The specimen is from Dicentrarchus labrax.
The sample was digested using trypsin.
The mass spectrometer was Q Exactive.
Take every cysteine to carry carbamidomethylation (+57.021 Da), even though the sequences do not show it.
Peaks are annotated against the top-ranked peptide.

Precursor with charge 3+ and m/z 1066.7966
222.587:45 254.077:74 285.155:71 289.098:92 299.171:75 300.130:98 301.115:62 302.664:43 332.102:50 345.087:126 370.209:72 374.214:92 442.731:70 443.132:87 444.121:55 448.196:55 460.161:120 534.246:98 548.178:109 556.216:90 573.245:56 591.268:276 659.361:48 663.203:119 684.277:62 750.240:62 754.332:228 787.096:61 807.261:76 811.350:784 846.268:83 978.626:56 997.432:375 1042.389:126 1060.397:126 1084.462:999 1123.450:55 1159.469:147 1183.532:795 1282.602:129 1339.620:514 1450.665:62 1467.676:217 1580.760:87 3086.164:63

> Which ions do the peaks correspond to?
int. QGV = 285.155, int. CQ = 289.098, int. GQL = 299.171, int. NGQ = 300.130, int. QGD = 301.115, int. CNG = 332.102, b3-H2O = 345.087, int. QLQ = 370.209, y3 = 374.214, int. CNGQ = 460.161, y4 = 534.246, b5 = 548.178, y5 = 591.268, b6 = 663.203, b7 = 750.240, y6 = 754.332, b8 = 807.261, y7 = 811.350, b9-H2O = 846.268, y8 = 997.432, b11-H2O = 1042.389, b11 = 1060.397, y9 = 1084.462, b12 = 1159.469, y10 = 1183.532, y11 = 1282.602, y12 = 1339.620, y13-NH3 = 1450.665, y13 = 1467.676, y14 = 1580.760

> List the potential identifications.
DSCQGDSGGPVVCNGQLQGVVSWGYGCAQR
P(correct): 0.99
Alternatives: -

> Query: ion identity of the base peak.
m/z 1084.462 = y9; the last 9 residues (SWGYGCAQR), charge 1+.

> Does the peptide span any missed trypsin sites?
Zero.

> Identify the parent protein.
trypsin (LOC127366573, A0A8C4F9G2), residues 195 to 224 (shared; other genes: 1).